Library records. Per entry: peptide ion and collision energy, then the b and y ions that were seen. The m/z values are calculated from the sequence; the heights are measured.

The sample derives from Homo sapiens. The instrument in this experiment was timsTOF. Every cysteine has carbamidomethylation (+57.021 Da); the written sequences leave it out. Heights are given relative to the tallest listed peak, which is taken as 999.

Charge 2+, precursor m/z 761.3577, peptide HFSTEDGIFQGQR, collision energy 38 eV
285.135	607 b2
372.167	358 b3
602.257	310 b5
635.326	526 y5
717.284	297 b6
748.410	257 y6
774.305	385 b7
805.432	999 y7
887.389	459 b8
920.458	331 y8
1150.549	297 y10
1237.581	452 y11
1384.649	331 y12

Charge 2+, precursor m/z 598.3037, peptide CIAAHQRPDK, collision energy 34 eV
345.159	287 b3
359.193	999 y3
515.294	103 y4
553.255	907 b5
643.352	746 y5
681.314	689 b6
780.411	539 y6
837.415	505 b7
851.448	804 y7
922.485	712 y8
934.468	494 b8

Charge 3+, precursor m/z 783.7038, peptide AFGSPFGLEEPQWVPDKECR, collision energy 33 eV
335.150	151 y2
363.166	293 b4
402.687	312 y6^2
464.192	243 y3
592.287	160 y4
607.287	545 b6
657.817	266 y10^2
722.338	999 y11^2
777.393	197 b8
786.859	568 y12^2
804.367	445 y6
843.401	174 y13^2
871.912	243 y14^2
903.435	46 y7
945.446	399 y15^2
993.973	339 y16^2
1035.478	188 b10
1037.489	252 y17^2
1065.999	247 y18^2
1139.533	96 y19^2
1260.589	128 b12
1314.626	124 y10

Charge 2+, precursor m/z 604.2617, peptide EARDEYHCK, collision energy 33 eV
307.143	813 y2
472.215	480 b4
601.258	826 b5
607.266	653 y4
764.321	599 b6
851.335	999 y6
901.380	573 b7

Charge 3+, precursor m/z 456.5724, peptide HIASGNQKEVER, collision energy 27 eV
251.150	983 b2
480.249	919 y8^2
559.283	317 y10^2
580.284	801 b6
597.299	999 b11^2
660.367	777 y5
708.342	626 b7
788.426	745 y6

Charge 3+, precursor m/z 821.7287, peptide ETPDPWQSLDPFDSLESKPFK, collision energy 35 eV
391.234	516 y3
443.177	491 b4
519.329	412 y4
525.777	848 y9^2
606.361	436 y5
647.838	769 y11^2
705.351	904 y12^2
726.309	309 b6
735.404	611 y6
761.893	365 y13^2
805.409	999 y14^2
869.438	587 y15^2
935.520	611 y8
941.400	602 b8
1011.004	491 y17^2
1050.547	563 y9
1117.044	777 y19^2
1169.511	182 b10
1197.615	119 y10